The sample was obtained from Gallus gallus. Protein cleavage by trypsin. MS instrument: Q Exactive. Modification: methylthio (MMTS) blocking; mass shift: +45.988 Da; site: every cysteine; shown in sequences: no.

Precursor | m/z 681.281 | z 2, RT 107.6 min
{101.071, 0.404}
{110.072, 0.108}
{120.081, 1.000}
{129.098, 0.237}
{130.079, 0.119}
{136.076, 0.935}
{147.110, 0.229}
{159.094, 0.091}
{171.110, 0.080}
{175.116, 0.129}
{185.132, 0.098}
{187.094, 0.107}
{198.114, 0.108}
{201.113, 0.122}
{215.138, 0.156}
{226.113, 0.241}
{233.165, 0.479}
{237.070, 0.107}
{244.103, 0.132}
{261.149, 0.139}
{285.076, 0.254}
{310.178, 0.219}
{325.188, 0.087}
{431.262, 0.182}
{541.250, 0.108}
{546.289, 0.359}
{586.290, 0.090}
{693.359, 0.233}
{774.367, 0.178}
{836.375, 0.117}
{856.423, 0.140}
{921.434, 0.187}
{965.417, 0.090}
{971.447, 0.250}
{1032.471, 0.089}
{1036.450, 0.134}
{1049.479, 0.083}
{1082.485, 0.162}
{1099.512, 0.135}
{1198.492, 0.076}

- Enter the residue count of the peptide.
  Residues: 10.

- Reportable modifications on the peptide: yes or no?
  Nope.

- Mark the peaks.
  101.07 is imm(Q), 120.08 is imm(F), 136.08 is imm(Y), 147.11 is y1, 285.08 is a2, 310.18 is y2, 586.29 is y4, 774.37 is y6, 921.43 is y7, 1032.47 is y8-NH3, 1049.48 is y8, 1198.49 is y9

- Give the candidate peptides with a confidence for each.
  YCQFSTFEYK (very high)

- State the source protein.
  Dickkopf-related protein 3 (DKK3, Q90839), residues 150 to 159.

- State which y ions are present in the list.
  y1, y2, y4, y6, y7, y8 and y9.

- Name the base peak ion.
  m/z: 120.081 | Ion: imm(F) | Description: the immonium ion of phenylalanine